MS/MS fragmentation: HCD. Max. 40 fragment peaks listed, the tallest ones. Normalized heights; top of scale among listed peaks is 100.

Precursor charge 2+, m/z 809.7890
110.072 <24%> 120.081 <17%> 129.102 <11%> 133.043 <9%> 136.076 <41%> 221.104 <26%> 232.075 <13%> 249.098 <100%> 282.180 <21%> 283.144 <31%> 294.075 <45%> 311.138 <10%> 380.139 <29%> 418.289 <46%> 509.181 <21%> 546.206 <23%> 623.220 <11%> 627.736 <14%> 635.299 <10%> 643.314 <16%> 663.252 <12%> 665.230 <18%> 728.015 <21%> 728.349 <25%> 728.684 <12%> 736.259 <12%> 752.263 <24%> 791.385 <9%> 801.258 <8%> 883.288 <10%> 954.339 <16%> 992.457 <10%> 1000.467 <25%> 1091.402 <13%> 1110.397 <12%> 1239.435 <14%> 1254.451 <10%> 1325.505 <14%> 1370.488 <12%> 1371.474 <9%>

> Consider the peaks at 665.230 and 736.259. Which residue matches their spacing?
Between the peaks lies a gap of 71.029, matching alanine (A), for which the residue mass is 71.037.

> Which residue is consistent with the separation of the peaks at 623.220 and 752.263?
The match is glutamate (E): gap 129.043, residue mass 129.043.

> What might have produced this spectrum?
[Gln->pyro-Glu]-QHMENEMAHYAC[Carbamidomethyl]D (99%)

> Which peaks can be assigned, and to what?
m/z 249.098: b2
m/z 294.075: y2
m/z 136.076: immonium Y
m/z 380.139: b3
m/z 221.104: a2
m/z 110.072: immonium H
m/z 752.263: b6
m/z 546.206: b9^2+
m/z 509.181: b4
m/z 665.230: y5
m/z 954.339: b8
m/z 627.736: b10^2+
m/z 1239.435: y10
m/z 1325.505: b11
m/z 232.075: b2-NH3
m/z 1091.402: b9
m/z 663.252: b11^2+
m/z 736.259: y6
m/z 1110.397: y9
m/z 1370.488: y11
m/z 623.220: b5
m/z 1254.451: b10
m/z 133.043: immonium C(cam)

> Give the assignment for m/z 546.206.
m/z 546.206 represents b9^2+, namely the first 9 residues (QHMENEMAH), charge 2+.